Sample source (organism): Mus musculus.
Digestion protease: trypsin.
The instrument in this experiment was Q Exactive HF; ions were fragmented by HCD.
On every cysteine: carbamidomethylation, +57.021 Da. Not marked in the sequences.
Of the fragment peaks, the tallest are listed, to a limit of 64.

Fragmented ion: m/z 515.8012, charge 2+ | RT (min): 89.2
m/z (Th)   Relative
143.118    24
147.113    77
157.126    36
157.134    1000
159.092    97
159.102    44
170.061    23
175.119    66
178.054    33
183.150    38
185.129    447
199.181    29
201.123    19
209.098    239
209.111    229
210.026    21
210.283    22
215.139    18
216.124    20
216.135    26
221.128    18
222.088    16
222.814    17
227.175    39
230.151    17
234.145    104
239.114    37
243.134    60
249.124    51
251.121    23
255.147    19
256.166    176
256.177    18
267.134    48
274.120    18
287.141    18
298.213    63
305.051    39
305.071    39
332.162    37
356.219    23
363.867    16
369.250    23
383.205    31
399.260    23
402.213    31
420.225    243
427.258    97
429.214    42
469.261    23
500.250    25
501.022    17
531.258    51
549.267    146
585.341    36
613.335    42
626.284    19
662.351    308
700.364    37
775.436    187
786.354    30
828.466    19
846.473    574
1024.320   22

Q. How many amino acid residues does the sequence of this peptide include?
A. 9 residues long.

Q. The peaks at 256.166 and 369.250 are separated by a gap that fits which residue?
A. They sit 113.084 apart, and that matches leucine or isoleucine (L/I) (residue mass 113.084).

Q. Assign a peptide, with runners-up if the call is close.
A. AIALLEWSK
Probability: 99%

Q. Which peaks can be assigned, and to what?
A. y(1) 147.11; a(2) 157.13; imm(W) 159.09; b(2) 185.13; internal LL-CO 199.18; internal LE-CO 215.14; y(2)-H2O 216.14; internal LL 227.18; y(2) 234.15; internal LE 243.13; b(3) 256.17; internal WS 274.12; internal IAL 298.21; internal LLE 356.22; b(4) 369.25; y(3)-H2O 402.21; y(3) 420.23; internal ALLE 427.26; internal LEW 429.21; y(4)-H2O 531.26; y(4) 549.27; y(5) 662.35; y(6) 775.44; y(7)-H2O 828.47; y(7) 846.47

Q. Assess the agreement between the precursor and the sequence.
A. The m/z should be 515.8002 in theory, so the error is +1.9 ppm.

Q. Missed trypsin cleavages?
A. Missed cleavages: none.

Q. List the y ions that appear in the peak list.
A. y1, y2, y3, y4, y5, y6 and y7.